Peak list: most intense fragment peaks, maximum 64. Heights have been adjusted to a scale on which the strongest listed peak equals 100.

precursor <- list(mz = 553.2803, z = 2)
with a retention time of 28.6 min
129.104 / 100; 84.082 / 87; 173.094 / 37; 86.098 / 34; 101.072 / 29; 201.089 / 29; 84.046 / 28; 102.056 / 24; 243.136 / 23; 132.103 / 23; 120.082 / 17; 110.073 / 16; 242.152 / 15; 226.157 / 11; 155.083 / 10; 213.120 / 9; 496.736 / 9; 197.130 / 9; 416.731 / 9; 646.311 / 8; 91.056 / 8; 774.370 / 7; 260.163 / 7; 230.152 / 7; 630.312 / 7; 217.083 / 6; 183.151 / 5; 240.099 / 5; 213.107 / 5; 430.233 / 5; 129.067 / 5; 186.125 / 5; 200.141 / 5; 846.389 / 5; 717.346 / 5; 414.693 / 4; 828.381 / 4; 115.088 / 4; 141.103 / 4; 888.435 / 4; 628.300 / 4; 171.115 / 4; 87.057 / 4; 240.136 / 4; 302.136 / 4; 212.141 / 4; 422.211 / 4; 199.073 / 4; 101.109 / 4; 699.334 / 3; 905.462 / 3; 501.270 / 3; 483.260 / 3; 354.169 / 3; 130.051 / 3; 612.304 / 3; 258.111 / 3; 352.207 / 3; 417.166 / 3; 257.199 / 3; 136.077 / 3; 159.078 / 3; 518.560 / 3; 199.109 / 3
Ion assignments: 132.103 = y1, 260.163 = y2, 905.462 = y8, 201.089 = b2, 302.136 = b3, 430.233 = b4, 501.270 = b5, 630.312 = b6, 717.346 = b7, 846.389 = b8, 242.152 = y2-H2O, 243.136 = y2-NH3, 888.435 = y8-NH3, 483.260 = b5-H2O, 612.304 = b6-H2O, 699.334 = b7-H2O, 828.381 = b8-H2O, 414.693 = b8-H2O²⁺, 173.094 = a2, 417.166 = int. AESE, 84.046 = imm. E-H2O, 84.082 = imm. K-NH3, 86.098 = imm. L/I, 101.072 = imm. Q, 101.109 = imm. K, 102.056 = imm. E
Best match: AETKAESEQL
Match confidence: very high
Modified residues: none; Chemical formula: C45H76N12O20; Matched intensity: 56%; Bond coverage: 8 of 9; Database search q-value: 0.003; Source protein: Rho-associated protein kinase 1 (ROCK1, Q13464); Organism: Homo sapiens; Measured neutral mass: 1104.546 Da

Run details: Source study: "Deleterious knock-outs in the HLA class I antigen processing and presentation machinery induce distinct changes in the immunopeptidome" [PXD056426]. Species sampled: Homo sapiens. Sample conditions: strain: HAP1; material: cultured cells; extract: HLA class I immunopeptides (W6/32 immunoprecipitation). The peptides were measured without protease digestion. The fragmentation method was HCD, and the measurements were made on Q Exactive HF.